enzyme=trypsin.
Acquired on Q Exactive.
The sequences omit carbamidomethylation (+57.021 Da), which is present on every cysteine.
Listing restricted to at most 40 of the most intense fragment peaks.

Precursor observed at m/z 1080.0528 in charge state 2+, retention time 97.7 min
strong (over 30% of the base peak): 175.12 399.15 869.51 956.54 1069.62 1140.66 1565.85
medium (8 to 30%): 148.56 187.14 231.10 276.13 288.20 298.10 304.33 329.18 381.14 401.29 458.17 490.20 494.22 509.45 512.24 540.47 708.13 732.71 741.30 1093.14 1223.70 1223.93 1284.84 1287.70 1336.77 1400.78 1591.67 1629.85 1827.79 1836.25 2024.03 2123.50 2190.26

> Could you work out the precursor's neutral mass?
2158.091 Da, the result of (m/z minus 1.00728) times 2.

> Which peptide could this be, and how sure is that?
#1 EGETINDLM[+15.9949]ALSPEEILLR | confident

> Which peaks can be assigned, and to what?
| m/z | ion |
|---|---|
| 956.54 | y8 |
| 869.51 | y7 |
| 1140.66 | y10 |
| 399.15 | b4-H2O |
| 1069.62 | y9 |
| 1565.85 | y14-CH4SO |
| 175.12 | y1 |
| 1287.70 | y11 |
| 512.24 | b5-H2O |
| 1223.70 | y11-CH4SO |
| 288.20 | y2 |
| 401.29 | y3 |
| 1629.85 | y14 |
| 329.18 | int(TIN) |
| 231.10 | int(ET) |
| 1400.78 | y12 |
| 298.10 | b3-H2O |
| 741.30 | b7-H2O |
| 490.20 | int(NDLM[+15.9949]) |

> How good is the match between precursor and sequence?
Theory gives m/z 1080.0487; the error is then +3.8 ppm.

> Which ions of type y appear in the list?
y1, y2, y3, y7, y8, y9, y10, y11, y12 and y14.